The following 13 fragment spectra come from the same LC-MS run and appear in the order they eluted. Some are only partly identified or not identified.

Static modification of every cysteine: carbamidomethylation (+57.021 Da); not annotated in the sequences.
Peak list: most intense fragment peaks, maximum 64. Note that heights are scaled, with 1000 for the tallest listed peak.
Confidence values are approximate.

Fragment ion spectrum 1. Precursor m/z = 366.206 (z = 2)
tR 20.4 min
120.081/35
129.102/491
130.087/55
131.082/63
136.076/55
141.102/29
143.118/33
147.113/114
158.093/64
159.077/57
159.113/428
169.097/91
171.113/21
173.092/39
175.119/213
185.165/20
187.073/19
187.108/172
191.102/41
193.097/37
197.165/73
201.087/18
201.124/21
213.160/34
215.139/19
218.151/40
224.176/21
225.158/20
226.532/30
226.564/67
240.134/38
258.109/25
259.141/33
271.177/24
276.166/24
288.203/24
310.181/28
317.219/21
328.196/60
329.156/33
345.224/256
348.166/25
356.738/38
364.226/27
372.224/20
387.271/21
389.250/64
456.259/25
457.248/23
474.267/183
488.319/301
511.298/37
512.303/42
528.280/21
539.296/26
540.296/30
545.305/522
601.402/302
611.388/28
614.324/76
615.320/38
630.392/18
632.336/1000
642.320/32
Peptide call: VSAEGLR - almost certain, 99%
Mods: none; Chemical formula: C30H54N10O11; Cleavages seen: 6 of 6; Neutral mass: 730.397 Da
Interpreted peaks:
175.119 y1
288.203 y2
345.224 y3
474.267 y4
545.305 y5
632.336 y6
187.108 b2
158.093 y1-NH3
271.177 y2-NH3
328.196 y3-NH3
456.259 y4-H2O
528.280 y5-NH3
614.324 y6-H2O
169.097 b2-H2O
240.134 b3-H2O
159.113 a2
131.082 SA-CO internal
143.118 GL-CO internal
159.077 SA internal
171.113 GL internal
173.092 AE-CO internal
187.073 EG internal
201.087 AE internal
258.109 AEG internal

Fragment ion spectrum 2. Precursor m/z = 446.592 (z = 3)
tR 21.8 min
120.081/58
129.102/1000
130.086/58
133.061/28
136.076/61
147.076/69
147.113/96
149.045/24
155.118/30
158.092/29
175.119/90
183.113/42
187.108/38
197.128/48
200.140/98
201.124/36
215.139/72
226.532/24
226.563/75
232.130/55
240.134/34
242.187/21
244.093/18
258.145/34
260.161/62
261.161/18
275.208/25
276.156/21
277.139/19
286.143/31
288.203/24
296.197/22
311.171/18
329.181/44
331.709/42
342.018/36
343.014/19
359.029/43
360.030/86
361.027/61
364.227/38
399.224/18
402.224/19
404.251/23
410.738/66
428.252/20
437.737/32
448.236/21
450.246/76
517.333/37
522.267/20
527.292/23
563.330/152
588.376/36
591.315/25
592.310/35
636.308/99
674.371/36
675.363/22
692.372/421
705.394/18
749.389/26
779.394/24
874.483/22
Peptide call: none found
Neutral mass: 1336.754 Da

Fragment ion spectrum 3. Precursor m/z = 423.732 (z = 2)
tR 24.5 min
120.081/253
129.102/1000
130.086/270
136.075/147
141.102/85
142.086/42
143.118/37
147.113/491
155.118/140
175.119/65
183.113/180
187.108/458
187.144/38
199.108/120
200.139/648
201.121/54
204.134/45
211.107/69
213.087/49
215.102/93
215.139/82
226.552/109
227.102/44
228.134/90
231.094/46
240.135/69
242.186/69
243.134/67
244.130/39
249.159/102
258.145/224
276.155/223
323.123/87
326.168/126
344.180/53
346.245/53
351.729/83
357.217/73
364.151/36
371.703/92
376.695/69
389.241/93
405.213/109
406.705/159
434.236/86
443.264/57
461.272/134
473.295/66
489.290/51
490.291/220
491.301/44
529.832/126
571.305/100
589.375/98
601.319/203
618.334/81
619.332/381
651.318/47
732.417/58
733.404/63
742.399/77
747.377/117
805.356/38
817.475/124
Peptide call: NLTEIEK - more likely than not, 75% or anything else - less likely, 25%
Neutral mass: 845.449 Da
Interpreted peaks:
147.113 y1
276.155 y2
389.241 y3
619.332 y5
732.417 y6
228.134 b2
571.305 b5
129.102 y1-H2O
130.086 y1-NH3
258.145 y2-H2O
601.319 y5-H2O
211.107 b2-NH3
200.139 a2
344.180 LTE internal

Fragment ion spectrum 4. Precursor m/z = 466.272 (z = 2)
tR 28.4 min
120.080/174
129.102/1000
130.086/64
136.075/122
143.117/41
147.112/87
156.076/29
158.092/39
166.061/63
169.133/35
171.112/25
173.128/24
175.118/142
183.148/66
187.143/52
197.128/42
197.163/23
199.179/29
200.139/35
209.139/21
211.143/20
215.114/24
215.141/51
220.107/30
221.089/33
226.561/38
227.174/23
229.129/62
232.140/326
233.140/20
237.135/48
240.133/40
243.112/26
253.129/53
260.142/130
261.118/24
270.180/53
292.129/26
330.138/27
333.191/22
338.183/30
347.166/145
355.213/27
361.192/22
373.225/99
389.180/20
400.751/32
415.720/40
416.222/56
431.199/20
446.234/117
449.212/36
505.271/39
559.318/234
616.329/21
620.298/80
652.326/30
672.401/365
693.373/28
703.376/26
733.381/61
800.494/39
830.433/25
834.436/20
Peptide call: not identified
Neutral mass: 930.529 Da

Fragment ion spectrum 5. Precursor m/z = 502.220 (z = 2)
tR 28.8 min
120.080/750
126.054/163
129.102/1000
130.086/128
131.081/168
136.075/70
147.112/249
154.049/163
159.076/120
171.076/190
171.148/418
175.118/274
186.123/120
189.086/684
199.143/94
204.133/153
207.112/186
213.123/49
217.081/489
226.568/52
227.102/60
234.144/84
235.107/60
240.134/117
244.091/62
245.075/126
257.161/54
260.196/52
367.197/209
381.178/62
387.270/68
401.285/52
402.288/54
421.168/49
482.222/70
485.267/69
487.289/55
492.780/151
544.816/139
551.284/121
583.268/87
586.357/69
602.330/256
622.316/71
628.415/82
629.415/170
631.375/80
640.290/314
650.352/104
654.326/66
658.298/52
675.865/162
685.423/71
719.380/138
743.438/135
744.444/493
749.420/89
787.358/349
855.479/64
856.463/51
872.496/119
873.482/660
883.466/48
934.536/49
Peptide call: not identified
Neutral mass: 1002.425 Da
Several fragments fit a peptide of similar m/z: VVDEEGKVVGIM[+15.9949]SK, 3+, precursor 502.60. Ions: y1 147.112, b2 199.143, y2 234.144, y3 381.178, y5 551.284, y6 650.352, y7 749.420, y9 934.536

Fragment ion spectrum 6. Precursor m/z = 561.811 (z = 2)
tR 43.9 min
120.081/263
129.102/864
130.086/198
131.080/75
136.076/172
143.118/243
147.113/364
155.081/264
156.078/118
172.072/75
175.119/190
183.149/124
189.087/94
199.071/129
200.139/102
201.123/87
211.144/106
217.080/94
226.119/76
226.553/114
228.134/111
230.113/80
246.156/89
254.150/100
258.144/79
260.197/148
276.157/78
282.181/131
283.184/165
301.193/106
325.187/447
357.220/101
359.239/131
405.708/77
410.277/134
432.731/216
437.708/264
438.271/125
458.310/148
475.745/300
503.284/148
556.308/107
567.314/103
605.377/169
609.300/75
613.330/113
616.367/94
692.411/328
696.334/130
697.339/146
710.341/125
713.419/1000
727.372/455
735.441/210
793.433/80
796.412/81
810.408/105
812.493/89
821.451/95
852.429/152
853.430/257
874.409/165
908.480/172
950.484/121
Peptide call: KAEKYINEK - about even, 60% or anything else - about even, 40%
Neutral mass: 1121.607 Da
Interpreted peaks:
147.113 y1
276.157 y2
503.284 y4
200.139 b2
129.102 y1-H2O
130.086 y1-NH3
258.144 y2-H2O
136.076 immonium Y
Apparently also in the isolation window: ESSESFVIAR, 2+, precursor 562.78. Ions: y1 175.119, b2 217.080, y2 246.156, y3 359.239, y4 458.310, y5 605.377, y6 692.411, y7 821.451, y8 908.480

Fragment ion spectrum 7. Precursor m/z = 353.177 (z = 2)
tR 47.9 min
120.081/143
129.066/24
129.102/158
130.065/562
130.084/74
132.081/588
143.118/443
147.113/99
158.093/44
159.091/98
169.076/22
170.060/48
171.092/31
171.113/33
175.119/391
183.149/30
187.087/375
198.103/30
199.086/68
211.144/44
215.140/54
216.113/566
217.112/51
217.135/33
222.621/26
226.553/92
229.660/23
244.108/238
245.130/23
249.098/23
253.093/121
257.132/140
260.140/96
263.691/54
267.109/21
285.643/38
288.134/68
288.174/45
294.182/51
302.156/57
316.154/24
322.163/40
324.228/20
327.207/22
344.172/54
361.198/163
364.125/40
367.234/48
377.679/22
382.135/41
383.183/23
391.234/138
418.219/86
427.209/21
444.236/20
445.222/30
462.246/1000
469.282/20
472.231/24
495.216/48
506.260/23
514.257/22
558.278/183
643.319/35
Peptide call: no reliable match
Neutral mass: 704.339 Da

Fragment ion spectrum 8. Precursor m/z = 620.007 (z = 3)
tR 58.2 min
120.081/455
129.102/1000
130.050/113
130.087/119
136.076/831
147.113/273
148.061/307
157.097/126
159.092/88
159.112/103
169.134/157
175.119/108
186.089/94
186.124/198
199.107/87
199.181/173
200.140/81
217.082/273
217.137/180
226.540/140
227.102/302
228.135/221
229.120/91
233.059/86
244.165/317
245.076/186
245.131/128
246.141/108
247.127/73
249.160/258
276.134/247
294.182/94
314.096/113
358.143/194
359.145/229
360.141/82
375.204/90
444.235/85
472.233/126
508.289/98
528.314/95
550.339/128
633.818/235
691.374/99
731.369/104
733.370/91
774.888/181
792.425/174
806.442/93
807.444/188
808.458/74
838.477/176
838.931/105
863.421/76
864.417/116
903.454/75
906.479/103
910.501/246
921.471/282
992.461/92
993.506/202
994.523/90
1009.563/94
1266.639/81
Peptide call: no peptide assigned
Neutral mass: 1856.999 Da

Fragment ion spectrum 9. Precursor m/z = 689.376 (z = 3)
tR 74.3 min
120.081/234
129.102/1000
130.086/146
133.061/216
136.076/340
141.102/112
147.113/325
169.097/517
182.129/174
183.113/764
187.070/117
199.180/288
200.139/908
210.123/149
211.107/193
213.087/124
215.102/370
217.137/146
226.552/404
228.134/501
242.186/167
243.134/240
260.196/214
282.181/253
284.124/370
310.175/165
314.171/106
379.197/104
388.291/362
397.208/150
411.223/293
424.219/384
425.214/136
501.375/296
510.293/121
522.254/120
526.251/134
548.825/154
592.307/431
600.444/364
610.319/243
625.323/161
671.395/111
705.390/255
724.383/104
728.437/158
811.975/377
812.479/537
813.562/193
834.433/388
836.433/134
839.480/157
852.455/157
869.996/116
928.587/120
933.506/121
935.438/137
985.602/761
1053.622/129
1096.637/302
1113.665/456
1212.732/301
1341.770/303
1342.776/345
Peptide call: ILYSMYELGLLHNKPFK - about even, 50% or anything else - about even, 50%
Neutral mass: 2065.106 Da
Interpreted peaks:
147.113 y1
1053.622 y9
129.102 y1-H2O
130.086 y1-NH3
199.180 a2
120.081 immonium F
136.076 immonium Y
Apparently also in the isolation window: QVVDPAIEVQGDNVVIKLK, 3+, precursor 688.73. Ions: b2 228.134, y2 260.196, y3 388.291, y4 501.375, y5 600.444, b6 610.319, y8 928.587, y9 985.602, y10 1113.665, y11 1212.732, y12 1341.770

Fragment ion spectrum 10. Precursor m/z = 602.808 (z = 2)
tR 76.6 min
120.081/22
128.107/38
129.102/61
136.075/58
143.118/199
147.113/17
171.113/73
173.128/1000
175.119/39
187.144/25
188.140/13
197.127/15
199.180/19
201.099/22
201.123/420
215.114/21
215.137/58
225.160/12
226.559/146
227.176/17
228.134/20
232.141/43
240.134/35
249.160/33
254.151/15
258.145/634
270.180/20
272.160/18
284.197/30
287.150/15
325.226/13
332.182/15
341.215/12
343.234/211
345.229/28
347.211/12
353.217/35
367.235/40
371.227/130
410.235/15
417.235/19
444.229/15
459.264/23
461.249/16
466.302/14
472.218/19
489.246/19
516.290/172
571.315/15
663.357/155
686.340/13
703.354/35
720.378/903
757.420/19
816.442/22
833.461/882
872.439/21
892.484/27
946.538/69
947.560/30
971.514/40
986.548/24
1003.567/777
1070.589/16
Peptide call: no confident match
Neutral mass: 1203.601 Da
Several fragments fit a peptide of similar m/z: TVGIIGFGNIGR, 2+, precursor 602.34. Ions: y1 175.119, b2 201.123, y2 232.141, b3 258.145, b4 371.227, y4 459.264, y5 516.290, y6 663.357, y7 720.378, y8 833.461, y10 1003.567

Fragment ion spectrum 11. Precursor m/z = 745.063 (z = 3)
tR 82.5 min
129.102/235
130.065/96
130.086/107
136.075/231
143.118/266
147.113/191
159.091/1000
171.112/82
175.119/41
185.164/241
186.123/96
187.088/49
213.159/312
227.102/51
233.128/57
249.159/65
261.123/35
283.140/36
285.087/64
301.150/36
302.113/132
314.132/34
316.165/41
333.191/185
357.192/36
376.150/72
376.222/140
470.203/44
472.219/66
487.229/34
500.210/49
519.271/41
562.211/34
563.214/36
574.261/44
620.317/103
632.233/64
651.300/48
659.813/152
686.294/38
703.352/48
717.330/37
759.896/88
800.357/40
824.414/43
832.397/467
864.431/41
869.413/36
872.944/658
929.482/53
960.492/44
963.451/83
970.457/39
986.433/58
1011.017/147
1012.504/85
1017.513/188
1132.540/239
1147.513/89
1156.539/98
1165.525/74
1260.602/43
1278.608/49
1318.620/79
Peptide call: LVYIPELGGYVPLRNENMR - highly likely, 90%
Mods: none; Chemical formula: C101H161N27O28S; Cleavages seen: 7 of 18; Neutral mass: 2232.167 Da
Interpreted peaks:
175.119 y1
703.352 y12++
759.896 y13++
824.414 y14++
872.944 y15++
929.482 y16++
1011.017 y17++
213.159 b2
376.222 b3
1012.504 y8-NH3
864.431 y15-NH3++
185.164 a2
136.075 immonium Y

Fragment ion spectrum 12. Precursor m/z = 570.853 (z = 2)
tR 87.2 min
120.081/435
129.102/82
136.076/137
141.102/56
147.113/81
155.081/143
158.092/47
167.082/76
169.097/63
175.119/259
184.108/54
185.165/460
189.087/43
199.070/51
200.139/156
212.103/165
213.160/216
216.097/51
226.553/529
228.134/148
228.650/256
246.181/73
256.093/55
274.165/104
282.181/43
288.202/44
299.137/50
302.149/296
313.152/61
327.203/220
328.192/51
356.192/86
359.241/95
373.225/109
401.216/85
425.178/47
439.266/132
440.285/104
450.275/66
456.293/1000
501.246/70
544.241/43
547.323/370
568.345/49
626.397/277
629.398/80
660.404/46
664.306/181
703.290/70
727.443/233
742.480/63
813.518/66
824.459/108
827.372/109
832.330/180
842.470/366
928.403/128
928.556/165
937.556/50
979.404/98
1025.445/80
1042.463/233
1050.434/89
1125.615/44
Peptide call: IVDAIVELIR - highly likely, 90%
Mods: none; Chemical formula: C52H93N13O15; Cleavages seen: 6 of 9; Neutral mass: 1139.691 Da
Interpreted peaks:
175.119 y1
288.202 y2
629.398 y5
742.480 y6
813.518 y7
928.556 y8
213.160 b2
328.192 b3
158.092 y1-NH3
185.165 a2
Apparently also in the isolation window: TGEHFMEFAIPGFVK, 3+, precursor 570.62. Ions: y1 147.113, y2 246.181, b4 425.178, y5 547.323, y6 660.404, b6 703.290, b7 832.330, b8 979.404, b9 1050.434

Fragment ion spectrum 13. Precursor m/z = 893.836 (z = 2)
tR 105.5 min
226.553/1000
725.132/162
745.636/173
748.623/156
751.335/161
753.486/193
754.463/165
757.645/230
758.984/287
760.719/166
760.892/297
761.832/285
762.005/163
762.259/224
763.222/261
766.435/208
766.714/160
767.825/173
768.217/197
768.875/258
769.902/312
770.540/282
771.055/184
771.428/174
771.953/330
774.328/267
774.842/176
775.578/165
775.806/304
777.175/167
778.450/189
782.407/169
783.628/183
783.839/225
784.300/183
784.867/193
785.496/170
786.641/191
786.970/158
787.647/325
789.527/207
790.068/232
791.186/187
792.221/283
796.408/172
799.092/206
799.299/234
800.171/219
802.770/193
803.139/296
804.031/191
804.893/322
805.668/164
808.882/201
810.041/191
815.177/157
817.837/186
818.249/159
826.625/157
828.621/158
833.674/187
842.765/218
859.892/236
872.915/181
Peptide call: no peptide assigned
Neutral mass: 1785.657 Da

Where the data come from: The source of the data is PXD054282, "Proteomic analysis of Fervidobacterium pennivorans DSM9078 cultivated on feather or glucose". Taxonomy: Fervidobacterium pennivorans DSM 9078. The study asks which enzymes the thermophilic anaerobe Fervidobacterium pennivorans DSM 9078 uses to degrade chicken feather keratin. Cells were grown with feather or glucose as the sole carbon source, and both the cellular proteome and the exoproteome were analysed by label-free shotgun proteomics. Conditions of this sample: strain: DSM 9078; genome: CP003260. The proteins had been digested by trypsin. The peptides were measured on Orbitrap Exploris 480.